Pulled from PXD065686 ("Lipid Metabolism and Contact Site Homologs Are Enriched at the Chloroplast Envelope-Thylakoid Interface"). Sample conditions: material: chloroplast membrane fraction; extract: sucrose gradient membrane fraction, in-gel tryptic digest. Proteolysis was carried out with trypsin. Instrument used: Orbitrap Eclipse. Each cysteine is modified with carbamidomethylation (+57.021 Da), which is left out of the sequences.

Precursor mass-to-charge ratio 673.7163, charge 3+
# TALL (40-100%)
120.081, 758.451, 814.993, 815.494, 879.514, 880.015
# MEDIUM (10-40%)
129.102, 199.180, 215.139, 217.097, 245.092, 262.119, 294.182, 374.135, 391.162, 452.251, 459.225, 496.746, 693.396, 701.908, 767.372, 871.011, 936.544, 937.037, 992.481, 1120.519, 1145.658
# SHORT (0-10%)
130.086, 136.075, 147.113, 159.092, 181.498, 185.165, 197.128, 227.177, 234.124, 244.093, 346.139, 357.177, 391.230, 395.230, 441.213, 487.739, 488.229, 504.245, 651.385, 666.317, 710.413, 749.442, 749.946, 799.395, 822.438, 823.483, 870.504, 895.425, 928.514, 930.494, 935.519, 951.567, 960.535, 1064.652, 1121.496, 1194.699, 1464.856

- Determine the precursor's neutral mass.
  Result 2018.127 Da; calc: (m/z − 1.00728) × 3.

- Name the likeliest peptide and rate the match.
  FNEIITRPLLEGALGTFK
Certainty: firm

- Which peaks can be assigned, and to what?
  120.081 imm F, 129.102 y1-18, 130.086 y1-17, 147.113 y1, 197.128 int. IT-18, 199.180 int. II-28, 215.139 int. IT, 227.177 int. II, 234.124 a2, 244.093 int. NE, 245.092 b2-17, 262.119 b2, 294.182 y2, 357.177 int. NEI, 374.135 b3-17, 391.162 b3, 395.230 y3, 452.251 y4, 504.245 b4, 651.385 y12^2, 693.396 y7, 701.908 y13^2, 749.442 y14-18^2, 749.946 y14-18^2 M+1, 758.451 y14^2, 814.993 y15^2, 815.494 y15^2 M+1, 822.438 y8, 870.504 y16-18^2, 871.011 y16-18^2 M+1, 879.514 y16^2, 880.015 y16^2 M+1, 935.519 y9, 936.544 y17^2, 1145.658 y11
Probably co-isolated: IVIGLFGDDVPQTTENFR, charge 3, m/z 674.35; its peaks: 666.317 y5, 767.372 y6, 895.425 y7, 930.494 b9, 992.481 y8